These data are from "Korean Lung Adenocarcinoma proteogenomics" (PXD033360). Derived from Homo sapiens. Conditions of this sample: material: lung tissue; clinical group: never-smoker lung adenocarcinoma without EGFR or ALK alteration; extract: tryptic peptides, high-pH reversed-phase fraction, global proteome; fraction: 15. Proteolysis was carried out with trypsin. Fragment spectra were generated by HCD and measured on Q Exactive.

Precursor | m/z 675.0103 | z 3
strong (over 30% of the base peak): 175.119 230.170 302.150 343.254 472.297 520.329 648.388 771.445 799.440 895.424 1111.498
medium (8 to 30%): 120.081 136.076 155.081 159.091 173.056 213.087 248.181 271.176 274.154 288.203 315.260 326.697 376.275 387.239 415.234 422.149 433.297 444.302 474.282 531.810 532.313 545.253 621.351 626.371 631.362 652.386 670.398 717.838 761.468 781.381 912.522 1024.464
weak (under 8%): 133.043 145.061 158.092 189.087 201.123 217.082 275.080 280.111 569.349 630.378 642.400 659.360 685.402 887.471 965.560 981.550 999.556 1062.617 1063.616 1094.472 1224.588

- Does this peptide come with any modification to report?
  Yes, it bears a TMT 6/10/11-plex tag on the N-terminus and carbamidomethylation on C10.

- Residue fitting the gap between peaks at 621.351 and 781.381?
  The separation is 160.030, consistent with cysteine (C) with carbamidomethylation at residue mass 160.031.

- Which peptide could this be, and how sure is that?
  [TMT6plex]-IEPTELSENC[Carbamidomethyl]FWLR
Posterior probability: 99%

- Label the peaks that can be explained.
  - 120.081: immonium F
- 133.043: immonium C(cam)
- 158.092: y1-NH3
- 159.091: immonium W
- 175.119: y1
- 189.087: internal SE-CO
- 201.123: internal LS
- 217.082: internal SE
- 230.170: intact tag
- 271.176: y2-NH3
- 275.080: internal NC[Carbamidomethyl]
- 288.203: y2
- 315.260: a1
- 343.254: b1
- 422.149: internal NC[Carbamidomethyl]F
- 444.302: a2
- 472.297: b2
- 474.282: y3
- 569.349: b3
- 621.351: y4
- 642.400: a4
- 652.386: b4-H2O
- 670.398: b4
- 771.445: a5
- 781.381: y5
- 799.440: b5
- 895.424: y6
- 912.522: b6
- 981.550: b7-H2O
- 999.556: b7
- 1024.464: y7
- 1094.472: y8-NH3
- 1111.498: y8
- 1224.588: y9

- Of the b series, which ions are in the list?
  b1, b2, b3, b4, b5, b6 and b7.

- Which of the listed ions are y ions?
  y1, y2, y3, y4, y5, y6, y7, y8 and y9.